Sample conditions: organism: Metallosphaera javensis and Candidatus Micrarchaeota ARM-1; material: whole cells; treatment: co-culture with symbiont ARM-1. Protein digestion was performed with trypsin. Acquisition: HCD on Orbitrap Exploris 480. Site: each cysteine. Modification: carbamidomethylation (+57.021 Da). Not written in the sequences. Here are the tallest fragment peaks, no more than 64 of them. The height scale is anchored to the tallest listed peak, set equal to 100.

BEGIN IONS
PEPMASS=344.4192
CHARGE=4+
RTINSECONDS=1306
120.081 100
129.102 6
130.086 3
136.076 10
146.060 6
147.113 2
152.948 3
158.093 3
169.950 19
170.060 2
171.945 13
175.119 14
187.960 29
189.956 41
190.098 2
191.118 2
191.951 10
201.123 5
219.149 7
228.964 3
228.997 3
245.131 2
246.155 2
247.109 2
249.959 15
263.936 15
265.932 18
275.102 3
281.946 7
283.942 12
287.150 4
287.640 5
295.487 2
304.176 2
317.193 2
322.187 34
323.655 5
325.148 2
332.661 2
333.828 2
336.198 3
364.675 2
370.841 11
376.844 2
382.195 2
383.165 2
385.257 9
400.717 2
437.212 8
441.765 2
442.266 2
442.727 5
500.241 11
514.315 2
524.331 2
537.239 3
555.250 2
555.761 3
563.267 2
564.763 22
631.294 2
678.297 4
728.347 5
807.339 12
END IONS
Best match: FVEDRPGHDFR (high, 99%)
Modifications: none | Chemical formula: C61H87N19O18 | Monoisotopic mass: 1373.6476 Da | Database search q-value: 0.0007 | Neutral mass: 1373.648 Da
Explained peaks: 120.081 [immonium F] | 158.093 [y1-NH3] | 175.119 [y1] | 219.149 [a2] | 287.640 [y4++] | 295.487 [y7+++] | 304.176 [y2-H2O] | 322.187 [y2] | 333.828 [y8+++] | 364.675 [y6++] | 376.844 [y9+++] | 437.212 [y3] | 442.727 [y7++] | 500.241 [y8++] | 555.761 [y9-H2O++] | 564.763 [y9++] | 631.294 [y5] | 728.347 [y6]